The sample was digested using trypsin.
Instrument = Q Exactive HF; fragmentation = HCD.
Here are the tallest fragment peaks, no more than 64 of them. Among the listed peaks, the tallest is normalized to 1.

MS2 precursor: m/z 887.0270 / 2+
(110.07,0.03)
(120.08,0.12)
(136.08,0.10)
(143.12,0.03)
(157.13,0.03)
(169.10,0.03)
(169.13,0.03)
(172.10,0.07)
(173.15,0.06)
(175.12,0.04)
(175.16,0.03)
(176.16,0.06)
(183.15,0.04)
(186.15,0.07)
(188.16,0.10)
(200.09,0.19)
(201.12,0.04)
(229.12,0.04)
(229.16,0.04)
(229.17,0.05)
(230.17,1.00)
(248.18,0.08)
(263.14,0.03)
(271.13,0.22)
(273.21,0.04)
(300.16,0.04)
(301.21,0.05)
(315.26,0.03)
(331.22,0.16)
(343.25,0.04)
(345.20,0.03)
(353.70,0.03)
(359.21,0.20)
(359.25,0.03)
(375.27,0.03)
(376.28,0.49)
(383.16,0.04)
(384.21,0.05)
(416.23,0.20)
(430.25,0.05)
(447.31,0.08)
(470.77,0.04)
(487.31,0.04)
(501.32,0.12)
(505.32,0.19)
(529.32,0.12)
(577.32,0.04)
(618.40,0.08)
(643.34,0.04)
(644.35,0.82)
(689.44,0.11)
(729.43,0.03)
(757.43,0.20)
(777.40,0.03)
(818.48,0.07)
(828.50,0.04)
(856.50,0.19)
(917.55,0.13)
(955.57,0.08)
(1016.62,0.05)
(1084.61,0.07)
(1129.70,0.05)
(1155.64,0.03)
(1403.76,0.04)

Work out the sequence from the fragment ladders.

Precursor record: m/z 887.0270 | charge 2+ | neutral mass 1772.039 Da.

The y-ion series, read from the C-terminus, with a start of 19.018 (water plus a proton):
y1 376.28: +357.26 = K(+229.16)
y2 505.32: +129.04 = E
y3 618.40: +113.08 = L/I
y4 689.44: +71.04 = A
y5 818.48: +129.04 = E
y6 917.55: +99.07 = V
y7 1016.62: +99.07 = V
y8 1129.70: +113.08 = L/I
What remains between the final y ion and the whole peptide (MH+)? 643.35 = a gap that this step does not resolve

The b series is read from the N-terminus and starts from a proton (1.007):
b1 359.21: +358.20 = E with the terminal +229.16
b2 416.23: +57.02 = G
b3 529.32: +113.09 = L/I
b4 644.35: +115.03 = D
b5 757.43: +113.08 = L/I
b6 856.50: +99.07 = V
b7 955.57: +99.07 = V
b8 1084.61: +129.04 = E
b9 1155.64: +71.03 = A
Gap from the last b ion to MH+ - H2O: 599.40 = a gap that this step does not resolve

Sequence matched: [TMT6plex]-EGLDLVVEAIEK[TMT6plex] (theoretical mass 1772.034 Da). The steps do not tell L from I, so the letters chosen there are not shown by the ladders.

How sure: secure, 99%
Fragment matches:
int LD-CO	201.12
int LD	229.12
tag ion	230.17
int VEA	300.16
a1	331.22
b1	359.21
y1-NH3	359.25
y1	376.28
b2	416.23
y2-H2O	487.31
a3	501.32
y2	505.32
b3	529.32
y3	618.40
b4	644.35
y4	689.44
a5	729.43
b5	757.43
y5	818.48
a6	828.50
b6	856.50
y6	917.55
b7	955.57
y7	1016.62
b8	1084.61
y8	1129.70
b9	1155.64